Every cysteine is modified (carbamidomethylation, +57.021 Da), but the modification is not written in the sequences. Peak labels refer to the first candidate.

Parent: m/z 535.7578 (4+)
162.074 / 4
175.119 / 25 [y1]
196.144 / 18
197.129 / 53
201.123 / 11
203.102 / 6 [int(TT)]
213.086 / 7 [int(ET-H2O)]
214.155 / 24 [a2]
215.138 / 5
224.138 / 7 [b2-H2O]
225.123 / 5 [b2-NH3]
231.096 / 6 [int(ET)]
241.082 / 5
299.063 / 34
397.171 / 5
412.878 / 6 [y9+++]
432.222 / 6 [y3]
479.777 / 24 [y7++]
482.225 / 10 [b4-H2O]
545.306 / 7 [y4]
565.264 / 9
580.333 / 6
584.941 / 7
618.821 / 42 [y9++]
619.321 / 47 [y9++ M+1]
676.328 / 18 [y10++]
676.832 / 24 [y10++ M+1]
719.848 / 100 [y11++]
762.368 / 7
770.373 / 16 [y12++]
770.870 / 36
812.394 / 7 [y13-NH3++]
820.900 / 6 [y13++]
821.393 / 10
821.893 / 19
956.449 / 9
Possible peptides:
#1 QIEETTSDYDREKLQER (0.99)
Elemental formula: C88H142N26O36 | Calculated mass: 2139.0080 Da | Precursor error: -2.8 ppm | Intensity explained: 62% | Bond coverage: 9 of 16 | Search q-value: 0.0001 | Protein: Chaperonin GroEL (groEL, P30718) | Residues: 352-368 | Residues the ladder does not order: Q1-E4, Y9-D10, R11-K13, Q15-E16

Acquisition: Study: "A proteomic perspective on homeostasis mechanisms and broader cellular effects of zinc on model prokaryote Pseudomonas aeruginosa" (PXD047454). Species sampled: Pseudomonas aeruginosa PAO1. Sample conditions: material: cells; medium: M9 minimal medium; time: 16 h (mid-log phase). Protease: trypsin. For these measurements the instrument was Q Exactive.